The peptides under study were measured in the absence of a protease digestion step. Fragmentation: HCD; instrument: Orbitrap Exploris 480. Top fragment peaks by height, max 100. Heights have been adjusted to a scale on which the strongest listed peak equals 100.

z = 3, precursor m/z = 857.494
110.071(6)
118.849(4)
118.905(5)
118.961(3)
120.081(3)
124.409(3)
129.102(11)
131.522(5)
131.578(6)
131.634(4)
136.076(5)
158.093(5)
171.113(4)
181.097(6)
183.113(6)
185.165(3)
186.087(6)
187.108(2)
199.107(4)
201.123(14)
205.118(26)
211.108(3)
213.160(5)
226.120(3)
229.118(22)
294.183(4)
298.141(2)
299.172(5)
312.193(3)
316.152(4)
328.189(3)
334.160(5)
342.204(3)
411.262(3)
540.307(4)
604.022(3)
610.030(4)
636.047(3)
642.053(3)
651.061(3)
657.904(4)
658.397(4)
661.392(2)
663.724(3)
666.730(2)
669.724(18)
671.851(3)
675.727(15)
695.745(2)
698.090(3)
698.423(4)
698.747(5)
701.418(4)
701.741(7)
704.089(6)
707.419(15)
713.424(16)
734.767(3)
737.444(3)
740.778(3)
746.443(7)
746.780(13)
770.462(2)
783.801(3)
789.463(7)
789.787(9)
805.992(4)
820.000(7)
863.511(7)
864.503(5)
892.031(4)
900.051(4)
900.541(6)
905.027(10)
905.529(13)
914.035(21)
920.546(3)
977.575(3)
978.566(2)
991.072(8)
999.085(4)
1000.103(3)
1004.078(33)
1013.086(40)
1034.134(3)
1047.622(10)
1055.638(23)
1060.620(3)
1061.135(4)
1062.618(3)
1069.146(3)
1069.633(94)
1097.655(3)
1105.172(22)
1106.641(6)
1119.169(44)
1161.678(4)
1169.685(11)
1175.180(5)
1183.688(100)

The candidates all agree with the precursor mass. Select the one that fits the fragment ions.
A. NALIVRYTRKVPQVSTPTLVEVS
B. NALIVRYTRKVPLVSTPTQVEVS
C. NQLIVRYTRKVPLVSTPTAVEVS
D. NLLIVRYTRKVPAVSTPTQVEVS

A, i.e. NALIVRYTRKVPQVSTPTLVEVS.

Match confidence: very high, 99%
Peak labels: immonium Y 136.076, a(2) 158.093, int. TP-CO 171.113, int. TP-H2O 181.097, int. IV-CO 185.165, b(2) 186.087, y(2)-H2O 187.108, int. TP 199.107, int. VE-CO 201.123, y(2) 205.118, int. VE-H2O 211.108, int. IV 213.160, int. PQ 226.120, int. VE 229.118, int. PTL-H2O 294.183, b(3) 299.172, int. PTL 312.193, y(3)-H2O 316.152, int. VEV 328.189, y(3) 334.160, int. LVE 342.204, int. PTLV 411.262, int. PTLVE 540.307, b(11)²⁺ 657.904, b(13)²⁺ 770.462, b(14)²⁺ 820.000, b(15)²⁺ 863.511, b(16)-H2O²⁺ 905.027, b(16)-NH3²⁺ 905.529, b(16)²⁺ 914.035, b(18)-H2O²⁺ 1004.078, b(18)²⁺ 1013.086, b(19)-H2O²⁺ 1060.620, b(19)²⁺ 1069.633, b(20)²⁺ 1119.169, b(21)-NH3²⁺ 1175.180, b(21)²⁺ 1183.688